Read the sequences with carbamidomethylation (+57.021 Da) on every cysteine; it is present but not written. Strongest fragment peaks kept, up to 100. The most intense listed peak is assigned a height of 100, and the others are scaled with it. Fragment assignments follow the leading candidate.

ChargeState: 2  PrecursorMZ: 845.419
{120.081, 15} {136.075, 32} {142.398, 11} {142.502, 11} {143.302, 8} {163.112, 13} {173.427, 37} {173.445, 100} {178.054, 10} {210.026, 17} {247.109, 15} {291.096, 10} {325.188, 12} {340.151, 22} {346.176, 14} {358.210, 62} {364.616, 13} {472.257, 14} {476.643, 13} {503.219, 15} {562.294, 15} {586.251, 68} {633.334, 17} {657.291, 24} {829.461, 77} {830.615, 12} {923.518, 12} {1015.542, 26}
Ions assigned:
* 120.081 = imm(F)
* 136.075 = imm(Y)
* 325.188 = int PVAG
* 340.151 = b3+
* 358.210 = y4+
* 472.257 = int PVAGF
* 503.219 = b4+
* 562.294 = y6+
* 586.251 = b5-H2O+
* 633.334 = y7+
* 657.291 = b6-H2O+
* 829.461 = y9+
* 1015.542 = y10+
Plausible peptides: {"[-17.0265]-QEVYTAWPVAGFPGGK": "fairly high"}
Molecular formula: C81H112N18O22
Matched intensity: 57%
Cleavages seen: 7 of 15
From protein: ATPase family gene 2 protein homolog A (Afg2a, Q3UMC0)
Protein positions: 94-109
Protein's organism: Mus musculus
Measured neutral mass: 1688.823 Da

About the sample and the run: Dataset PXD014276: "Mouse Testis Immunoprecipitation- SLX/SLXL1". Sample from Mus musculus. The protease here was trypsin. Spectra were acquired by HCD fragmentation.